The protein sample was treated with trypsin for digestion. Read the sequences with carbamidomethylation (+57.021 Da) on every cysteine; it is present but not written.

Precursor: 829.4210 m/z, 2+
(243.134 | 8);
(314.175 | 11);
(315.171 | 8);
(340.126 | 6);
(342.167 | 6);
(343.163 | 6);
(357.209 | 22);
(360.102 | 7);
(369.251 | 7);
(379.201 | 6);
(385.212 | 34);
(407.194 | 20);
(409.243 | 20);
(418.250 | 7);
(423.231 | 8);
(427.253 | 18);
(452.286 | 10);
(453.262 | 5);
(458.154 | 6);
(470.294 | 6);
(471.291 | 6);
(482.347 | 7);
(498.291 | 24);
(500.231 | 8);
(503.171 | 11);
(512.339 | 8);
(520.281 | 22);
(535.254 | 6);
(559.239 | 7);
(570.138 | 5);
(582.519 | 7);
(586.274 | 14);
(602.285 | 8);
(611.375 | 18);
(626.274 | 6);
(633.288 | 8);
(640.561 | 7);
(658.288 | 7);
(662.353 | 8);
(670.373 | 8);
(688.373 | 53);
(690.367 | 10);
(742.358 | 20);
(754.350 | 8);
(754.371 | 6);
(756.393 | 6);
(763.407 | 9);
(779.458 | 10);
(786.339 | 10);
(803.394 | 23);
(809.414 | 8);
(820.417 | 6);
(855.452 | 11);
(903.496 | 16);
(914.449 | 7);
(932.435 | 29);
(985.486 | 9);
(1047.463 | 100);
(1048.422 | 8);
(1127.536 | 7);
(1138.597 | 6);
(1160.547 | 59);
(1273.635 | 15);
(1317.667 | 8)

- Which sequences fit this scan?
  ALAELLDEDPALMEK
How sure: confident

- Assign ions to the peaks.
  243.13,internal EL
360.10,internal DED
385.21,b4
407.19,y3
427.25,internal LAEL
470.29,a5
498.29,b5
520.28,y4
611.38,b6
688.37,y6
803.39,y7
820.42,p-H2O++
855.45,b8
932.44,y8
1047.46,y9
1160.55,y10
1273.64,y11

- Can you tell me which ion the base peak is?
  m/z 1047.463 is assigned as y9, that is, the last 9 residues (DEDPALMEK), charge 1+.